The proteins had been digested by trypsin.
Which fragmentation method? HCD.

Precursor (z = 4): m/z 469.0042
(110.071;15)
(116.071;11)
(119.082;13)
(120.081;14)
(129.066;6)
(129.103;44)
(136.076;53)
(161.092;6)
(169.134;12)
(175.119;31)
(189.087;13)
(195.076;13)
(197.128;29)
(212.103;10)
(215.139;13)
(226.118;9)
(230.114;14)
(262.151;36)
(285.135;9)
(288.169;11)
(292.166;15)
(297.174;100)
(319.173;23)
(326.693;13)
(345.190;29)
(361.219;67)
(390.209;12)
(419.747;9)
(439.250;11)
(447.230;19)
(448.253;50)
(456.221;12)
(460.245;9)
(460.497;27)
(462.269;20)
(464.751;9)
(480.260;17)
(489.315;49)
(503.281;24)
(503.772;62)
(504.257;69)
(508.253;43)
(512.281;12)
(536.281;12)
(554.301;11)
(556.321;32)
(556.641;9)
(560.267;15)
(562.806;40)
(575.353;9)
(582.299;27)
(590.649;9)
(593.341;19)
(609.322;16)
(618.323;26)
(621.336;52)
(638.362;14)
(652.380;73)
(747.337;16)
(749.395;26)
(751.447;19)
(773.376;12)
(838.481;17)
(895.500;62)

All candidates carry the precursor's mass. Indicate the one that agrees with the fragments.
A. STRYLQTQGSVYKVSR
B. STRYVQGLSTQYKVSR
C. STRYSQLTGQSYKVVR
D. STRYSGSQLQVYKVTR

Answer: A, STRYLQTQGSVYKVSR. Ion matches (b and y): 18 for A, 9 for B, 5 for C and 4 for D.

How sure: 99%
Fragment annotation: 136.076 -> immonium Y, 161.092 -> a2+, 175.119 -> y1+, 189.087 -> b2+, 212.103 -> internal QT-H2O, 230.114 -> internal QT, 262.151 -> y2+, 292.166 -> internal YK, 326.693 -> y5++, 345.190 -> b3+, 361.219 -> y3+, 419.747 -> y7++, 439.250 -> y8-H2O++, 448.253 -> y8++, 464.751 -> precursor-NH3++++, 480.260 -> a4+, 489.315 -> y4+, 503.281 -> y9-H2O++, 503.772 -> y9-NH3++, 508.253 -> b4+, 512.281 -> y9++, 562.806 -> y10++, 593.341 -> a5+, 618.323 -> y11-NH3++, 621.336 -> b5+, 652.380 -> y5+, 749.395 -> b6+, 751.447 -> y6+, 838.481 -> y7+, 895.500 -> y8+